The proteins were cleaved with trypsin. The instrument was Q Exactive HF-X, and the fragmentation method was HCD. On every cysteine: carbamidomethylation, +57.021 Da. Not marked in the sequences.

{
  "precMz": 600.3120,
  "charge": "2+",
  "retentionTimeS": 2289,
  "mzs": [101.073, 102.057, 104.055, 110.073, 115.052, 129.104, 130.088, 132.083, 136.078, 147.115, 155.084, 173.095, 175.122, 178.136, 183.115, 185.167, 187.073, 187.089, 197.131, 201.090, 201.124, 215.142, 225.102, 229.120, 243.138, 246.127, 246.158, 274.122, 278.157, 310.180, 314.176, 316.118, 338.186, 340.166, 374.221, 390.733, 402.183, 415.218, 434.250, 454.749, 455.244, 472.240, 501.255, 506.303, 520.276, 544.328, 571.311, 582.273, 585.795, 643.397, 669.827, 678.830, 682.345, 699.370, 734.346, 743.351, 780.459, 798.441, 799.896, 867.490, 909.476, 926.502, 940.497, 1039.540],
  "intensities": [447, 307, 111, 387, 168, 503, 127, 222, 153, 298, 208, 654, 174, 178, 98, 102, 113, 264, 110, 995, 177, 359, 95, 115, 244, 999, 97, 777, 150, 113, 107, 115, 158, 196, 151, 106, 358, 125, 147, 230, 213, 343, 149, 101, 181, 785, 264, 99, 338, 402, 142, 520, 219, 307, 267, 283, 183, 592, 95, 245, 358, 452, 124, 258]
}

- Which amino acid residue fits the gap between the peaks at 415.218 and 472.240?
  The match is glycine (G): gap 57.022, residue mass 57.021.

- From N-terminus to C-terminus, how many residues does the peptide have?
  Residues: 10.

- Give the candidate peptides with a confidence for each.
  SWQVQVGHMK [99%]

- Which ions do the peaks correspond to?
  147.115 (y1), 278.157 (y2), 415.218 (y3), 472.240 (y4), 571.311 (y5), 699.370 (y6), 798.441 (y7), 926.502 (y8), 274.122 (b2), 402.183 (b3), 501.255 (b4), 129.104 (y1-18), 130.088 (y1-17), 682.345 (y6-17), 909.476 (y8-17), 455.244 (y8-17^2), 246.127 (a2), 101.073 (immonium Q), 104.055 (immonium M), 110.073 (immonium H)
Another precursor seems to contribute: AEIEGEMGDSHVGLQAR (3+), giving 175.122 (y1), 201.090 (b2), 246.158 (y2), 314.176 (b3), 374.221 (y3), 544.328 (y5), 643.397 (y6), 780.459 (y7), 867.490 (y8), 1039.540 (y10)